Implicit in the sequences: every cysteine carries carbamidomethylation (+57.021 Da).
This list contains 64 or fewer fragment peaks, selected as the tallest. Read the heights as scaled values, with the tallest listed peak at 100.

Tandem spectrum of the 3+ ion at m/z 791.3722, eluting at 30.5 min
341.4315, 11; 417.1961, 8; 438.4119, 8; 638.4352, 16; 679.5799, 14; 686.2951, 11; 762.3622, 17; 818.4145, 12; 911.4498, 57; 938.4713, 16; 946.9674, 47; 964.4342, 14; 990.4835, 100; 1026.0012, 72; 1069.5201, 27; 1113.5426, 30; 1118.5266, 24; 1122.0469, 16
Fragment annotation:
m/z 818.4145: y16 2+
m/z 911.4498: y18 2+ +GE
m/z 946.9674: y19 2+ +A
m/z 990.4835: y20 2+ +S
m/z 1026.0012: y21 2+ +A
m/z 1069.5201: y22 2+ +S
Best hit: M[Oxidation]SSASAGEYRPSAVSLSSNGGGQR
P(correct): 90%
Close rivals: none
Elemental formula: C94H154N32O38S | Calculated monoisotopic mass: 2371.0823 Da | Intensity explained: 63% | Bonds covered: 6 of 23 | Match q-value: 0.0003 | Stretches of unproven order: M1-S2, G7-E8, Y9-R24

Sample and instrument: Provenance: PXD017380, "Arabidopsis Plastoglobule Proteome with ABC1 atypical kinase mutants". The sample was sourced from Arabidopsis thaliana. The sample: strain: Col-0; time: 2.5 weeks growth; medium: soil, 16 hour photoperiod. Enzyme: trypsin. Source instrument: Q Exactive.